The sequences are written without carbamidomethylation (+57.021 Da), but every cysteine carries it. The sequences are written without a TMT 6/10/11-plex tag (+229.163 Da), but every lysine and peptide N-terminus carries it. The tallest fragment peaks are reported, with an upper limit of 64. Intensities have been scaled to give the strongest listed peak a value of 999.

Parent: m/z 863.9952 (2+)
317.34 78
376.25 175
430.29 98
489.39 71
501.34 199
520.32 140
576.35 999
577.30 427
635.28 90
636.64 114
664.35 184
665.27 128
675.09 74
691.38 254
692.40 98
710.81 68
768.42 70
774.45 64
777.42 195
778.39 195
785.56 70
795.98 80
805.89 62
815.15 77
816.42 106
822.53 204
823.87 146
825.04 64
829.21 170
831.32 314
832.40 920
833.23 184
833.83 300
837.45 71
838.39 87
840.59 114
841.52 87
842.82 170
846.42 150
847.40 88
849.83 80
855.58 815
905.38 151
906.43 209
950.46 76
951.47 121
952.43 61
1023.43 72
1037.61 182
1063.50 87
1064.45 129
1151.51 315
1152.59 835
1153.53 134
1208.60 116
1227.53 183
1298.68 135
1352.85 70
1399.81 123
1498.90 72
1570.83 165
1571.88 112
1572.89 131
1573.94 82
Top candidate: SIAYLQMN[Deamidated]SLK
Estimated confidence: secure
Mods: deamidation on N8
Chemical formula: C72[13C]8H133N15[15N]2O22S
Precursor error: +1.0 ppm
Intensity explained: 32%
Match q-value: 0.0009
Neutral mass: 1725.976 Da
Order not shown by the fragments: none
Assigned peaks:
317.34  b1+
376.25  y1+
430.29  b2+
489.39  y2+
501.34  b3+
576.35  y3+
577.30  y3+ 13C
664.35  b4+
691.38  y4+
692.40  y4+ 13C
777.42  b5+
822.53  y5+
905.38  b6+
950.46  y6+
1063.50  y7+
1151.51  b8+
1208.60  y8-H2O+

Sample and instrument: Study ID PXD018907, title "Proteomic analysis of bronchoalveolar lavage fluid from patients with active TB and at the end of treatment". The biological material was derived from Homo sapiens. Digest: trypsin. Data were collected with CID fragmentation on Orbitrap Fusion Lumos. Fragment m/z values are accurate only to about 0.5.